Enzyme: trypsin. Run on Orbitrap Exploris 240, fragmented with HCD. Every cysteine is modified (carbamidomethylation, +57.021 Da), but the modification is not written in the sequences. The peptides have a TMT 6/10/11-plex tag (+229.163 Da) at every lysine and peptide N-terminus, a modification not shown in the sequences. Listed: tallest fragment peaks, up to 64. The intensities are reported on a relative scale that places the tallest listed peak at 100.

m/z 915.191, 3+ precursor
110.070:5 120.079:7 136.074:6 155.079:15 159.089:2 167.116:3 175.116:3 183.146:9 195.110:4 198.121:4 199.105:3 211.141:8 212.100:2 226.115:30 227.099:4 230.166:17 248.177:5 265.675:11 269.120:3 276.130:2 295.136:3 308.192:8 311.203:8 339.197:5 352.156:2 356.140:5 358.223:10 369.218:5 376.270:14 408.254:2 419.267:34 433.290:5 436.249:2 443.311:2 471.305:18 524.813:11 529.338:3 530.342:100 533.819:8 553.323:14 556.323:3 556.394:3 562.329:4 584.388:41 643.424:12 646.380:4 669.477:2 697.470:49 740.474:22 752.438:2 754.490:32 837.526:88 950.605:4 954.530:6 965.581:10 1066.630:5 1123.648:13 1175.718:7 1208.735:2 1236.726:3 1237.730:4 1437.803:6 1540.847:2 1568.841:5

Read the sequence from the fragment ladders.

The uncharged mass of the precursor at m/z 915.191 (3+) is 2742.551 Da.

Start at 19.018 (water plus a proton) and follow the y series from the C-terminus:
y1 376.270: +357.252 = K(+229.16)
y2 433.290: +57.020 = G
y3 530.342: +97.052 = P
y4 643.424: +113.082 = L/I
y5 740.474: +97.050 = P
y6 837.526: +97.052 = P
y7 950.605: +113.079 = L/I
y? 1175.718: +225.113 = possibly P + Q
Step from the final y ion to the whole peptide (MH+): 1567.84 = a gap that this step does not resolve

b series, read from the N-terminus, starting from a proton (1.007):
b1 358.223: +357.216 = Q with the terminal +229.16
b2 471.305: +113.082 = L/I
b3 584.388: +113.083 = L/I
b4 697.470: +113.082 = L/I
b5 754.490: +57.020 = G
b7 965.581: +211.091 = possibly N + P
b8 1066.630: +101.049 = T
b9 1123.648: +57.018 = G
b10 1236.726: +113.078 = L/I
b? 1437.803: +201.077 = possibly N + S
b? 1568.841: +131.038 = M

Together the steps give QLLLG{211.091}TGL{201.077}M{225.113}LPPLPGK, with each open stretch written as its mass. L is written for L/I.

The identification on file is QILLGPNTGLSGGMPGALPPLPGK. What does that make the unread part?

211.091 = PN (calculated 211.096)
201.077 = SGG (calculated 201.075)
225.113 = PGA (calculated 225.111)
Peptide mass: 2742.587 Da (calculated).

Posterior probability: 0.99
Annotated peaks:
m/z 155.079: int(GP)
m/z 167.116: int(PP-CO)
m/z 183.146: int(LP-CO)
m/z 195.110: int(PP)
m/z 211.141: int(LP)
m/z 212.100: int(PN)
m/z 226.115: int(PGA)
m/z 230.166: intact tag
m/z 265.675: y3++
m/z 269.120: int(GPN)
m/z 308.192: int(LPP)
m/z 339.197: int(PGAL)
m/z 358.223: b1+
m/z 376.270: y1+
m/z 419.267: y6++
m/z 433.290: y2+
m/z 436.249: int(PGALP)
m/z 443.311: a2+
m/z 471.305: b2+
m/z 530.342: y3+
m/z 556.394: a3+
m/z 584.388: b3+
m/z 643.424: y4+
m/z 669.477: a4+
m/z 697.470: b4+
m/z 740.474: y5+
m/z 754.490: b5+
m/z 837.526: y6+
m/z 950.605: y7+
m/z 965.581: b7+
m/z 1066.630: b8+
m/z 1123.648: b9+
m/z 1175.718: y10+
m/z 1208.735: a10+
m/z 1236.726: b10+
m/z 1237.730: b10+ isotope
m/z 1437.803: b13+
m/z 1540.847: a14+
m/z 1568.841: b14+